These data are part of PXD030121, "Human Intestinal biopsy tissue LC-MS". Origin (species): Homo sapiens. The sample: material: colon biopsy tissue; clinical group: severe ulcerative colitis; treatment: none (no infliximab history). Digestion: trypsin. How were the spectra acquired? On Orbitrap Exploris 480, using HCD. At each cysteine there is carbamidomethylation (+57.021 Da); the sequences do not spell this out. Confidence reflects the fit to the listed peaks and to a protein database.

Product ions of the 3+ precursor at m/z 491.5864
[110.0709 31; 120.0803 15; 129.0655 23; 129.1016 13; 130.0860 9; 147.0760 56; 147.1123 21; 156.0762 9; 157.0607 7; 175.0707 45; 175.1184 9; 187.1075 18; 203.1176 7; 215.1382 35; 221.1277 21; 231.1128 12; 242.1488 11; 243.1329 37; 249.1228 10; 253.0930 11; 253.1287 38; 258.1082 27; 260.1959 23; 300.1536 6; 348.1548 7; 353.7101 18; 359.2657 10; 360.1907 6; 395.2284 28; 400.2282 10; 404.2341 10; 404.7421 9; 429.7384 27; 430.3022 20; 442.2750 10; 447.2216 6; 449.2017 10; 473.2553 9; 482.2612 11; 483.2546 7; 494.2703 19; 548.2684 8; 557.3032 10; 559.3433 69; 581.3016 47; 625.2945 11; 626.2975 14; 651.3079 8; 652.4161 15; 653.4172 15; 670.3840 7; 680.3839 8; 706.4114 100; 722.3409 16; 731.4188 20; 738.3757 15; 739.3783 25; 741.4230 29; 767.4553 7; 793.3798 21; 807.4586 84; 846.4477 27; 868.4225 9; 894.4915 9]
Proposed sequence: LDHDVAAAVSGVYR
Chance of being right: 90%
Other candidates: -
Modified residues: none | Molecular formula: C64H101N19O21 | Calculated monoisotopic mass: 1471.7419 Da | Share of listed intensity explained: 12% | Precursor neutral mass: 1471.737 Da | Order taken from the database: L1-A6, G11-Y13
Explained peaks: 581.3016 (y5), 110.0709 (imm(H)), 793.3798 (b8), 494.2703 (y4), 722.3409 (b7), 175.1184 (y1), 651.3079 (b6)
Likely interfering peptide: SSTFEAVLK, 2+, precursor 491.26. Ions: 147.1123 (y1), 175.0707 (b2), 260.1959 (y2), 359.2657 (y3), 430.3022 (y4), 559.3433 (y5), 706.4114 (y6), 807.4586 (y7), 894.4915 (y8)